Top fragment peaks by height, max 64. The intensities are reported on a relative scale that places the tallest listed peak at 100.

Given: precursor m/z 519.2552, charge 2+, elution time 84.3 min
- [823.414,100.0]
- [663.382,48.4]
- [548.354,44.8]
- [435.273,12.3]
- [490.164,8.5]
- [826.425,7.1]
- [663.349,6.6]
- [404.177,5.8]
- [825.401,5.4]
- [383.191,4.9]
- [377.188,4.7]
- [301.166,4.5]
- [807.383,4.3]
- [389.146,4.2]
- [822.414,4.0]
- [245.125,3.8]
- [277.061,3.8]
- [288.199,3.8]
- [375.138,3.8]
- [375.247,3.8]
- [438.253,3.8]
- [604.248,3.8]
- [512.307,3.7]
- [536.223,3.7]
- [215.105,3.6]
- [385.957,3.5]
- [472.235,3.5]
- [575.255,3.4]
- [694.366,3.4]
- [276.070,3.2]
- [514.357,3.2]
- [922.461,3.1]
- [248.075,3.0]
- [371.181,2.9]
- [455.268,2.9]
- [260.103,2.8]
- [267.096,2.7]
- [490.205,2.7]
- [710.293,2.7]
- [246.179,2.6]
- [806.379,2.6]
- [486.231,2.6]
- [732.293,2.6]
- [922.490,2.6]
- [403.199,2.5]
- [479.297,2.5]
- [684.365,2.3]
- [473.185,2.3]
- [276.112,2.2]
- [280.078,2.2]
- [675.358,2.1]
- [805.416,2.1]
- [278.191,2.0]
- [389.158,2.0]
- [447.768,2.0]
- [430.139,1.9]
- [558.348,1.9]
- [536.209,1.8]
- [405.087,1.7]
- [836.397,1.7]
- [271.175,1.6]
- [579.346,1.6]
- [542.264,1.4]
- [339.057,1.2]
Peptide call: N(deam)VC(cam)DLFLR
Estimated probability: 0.99
Modified residues: deamidation on N1 and carbamidomethylation on C3; Precursor mass error: -5.1 ppm; Explained intensity: 60%; Bonds covered: 6 of 7; Source protein: Squalene synthase (erg9, P36596); Position in protein: 337-344; Precursor neutral mass: 1036.496 Da; Residues whose order the peaks leave open: L7-R8
Peak identities:
215.105 → b2
271.175 → y2-NH3
288.199 → y2
375.138 → b3
403.199 → y6-H2O++
435.273 → y3
490.164 → b4
548.354 → y4
663.382 → y5
732.293 → b6-H2O
805.416 → y6-H2O
806.379 → y6-NH3
823.414 → y6
922.490 → y7

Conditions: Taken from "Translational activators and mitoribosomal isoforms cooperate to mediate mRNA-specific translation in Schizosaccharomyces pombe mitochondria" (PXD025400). Organism of origin: Schizosaccharomyces pombe 927. Anti-cMyc immunoprecipitation from mitochondria (Mg2+), short SDS-PAGE migration, Coomassie staining, in-gel trypsin digestion; nanoElute C18 Aurora column 100 min gradient, timsTOF Pro PASEF DDA, m/z 100-1700. The digest was prepared with trypsin. Data were collected on timsTOF Pro.